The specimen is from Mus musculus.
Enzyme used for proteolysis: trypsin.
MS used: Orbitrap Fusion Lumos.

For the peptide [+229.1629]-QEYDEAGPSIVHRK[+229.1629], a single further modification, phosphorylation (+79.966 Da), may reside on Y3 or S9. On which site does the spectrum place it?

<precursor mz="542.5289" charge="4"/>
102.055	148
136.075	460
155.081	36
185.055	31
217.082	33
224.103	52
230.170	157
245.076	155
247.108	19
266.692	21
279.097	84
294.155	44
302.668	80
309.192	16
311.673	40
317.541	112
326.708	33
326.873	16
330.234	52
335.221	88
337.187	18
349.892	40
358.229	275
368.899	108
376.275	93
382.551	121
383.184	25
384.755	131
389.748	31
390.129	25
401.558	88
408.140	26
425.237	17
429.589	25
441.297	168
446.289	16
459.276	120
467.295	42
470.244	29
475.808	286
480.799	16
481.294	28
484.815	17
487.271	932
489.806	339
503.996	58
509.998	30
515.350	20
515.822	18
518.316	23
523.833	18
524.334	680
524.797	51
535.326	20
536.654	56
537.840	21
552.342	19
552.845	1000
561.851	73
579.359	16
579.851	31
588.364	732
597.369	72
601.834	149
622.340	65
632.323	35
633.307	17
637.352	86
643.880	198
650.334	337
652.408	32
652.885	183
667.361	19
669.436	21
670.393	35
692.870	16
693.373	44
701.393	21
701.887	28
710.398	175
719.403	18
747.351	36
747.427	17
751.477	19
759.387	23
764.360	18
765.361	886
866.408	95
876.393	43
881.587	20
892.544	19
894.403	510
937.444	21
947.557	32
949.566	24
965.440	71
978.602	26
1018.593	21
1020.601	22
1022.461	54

The signal assigned to b3 at 650.334, b4 at 765.361 and b5 at 894.403 is compatible with S9 and not with Y3. S9 carries the modification: [+229.1629]-QEYDEAGPS[+79.9663]IVHRK[+229.1629].

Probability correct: 99%
Annotated peaks: E immonium (102.06) | Y immonium (136.08) | GP internal (155.08) | DE-CO internal (217.08) | cleaved tag (230.17) | DE internal (245.08) | y2++ (266.69) | YD internal (279.10) | y3-NH3++ (326.71) | a1 (330.23) | y3++ (335.22) | b1 (358.23) | y1 (376.28) | y7+++ (382.55) | y4++ (384.76) | EYD-H2O internal (390.13) | y8+++ (401.56) | EYD internal (408.14) | y9+++ (425.24) | y5++ (441.30) | a2 (459.28) | b2-NH3 (470.24) | y6-H3PO4++ (475.81) | b2 (487.27) | y2-NH3 (515.35) | y7-H3PO4++ (524.33) | y6++ (524.80) | y8-H3PO4++ (552.85) | y9-H3PO4++ (588.36) | y8++ (601.83) | a3 (622.34) | b3-H2O (632.32) | b3-NH3 (633.31) | y9++ (637.35) | b3 (650.33) | y3-NH3 (652.41) | y10-H3PO4++ (652.89) | y3 (669.44) | y10-H2O++ (692.87) | y11-H3PO4++ (710.40) | b4-H2O (747.35) | y4-NH3 (751.48) | y11++ (759.39) | b4 (765.36) | a5 (866.41) | b5-H2O (876.39) | y5 (881.59) | b5 (894.40) | a6 (937.44) | b6 (965.44) | b7 (1022.46)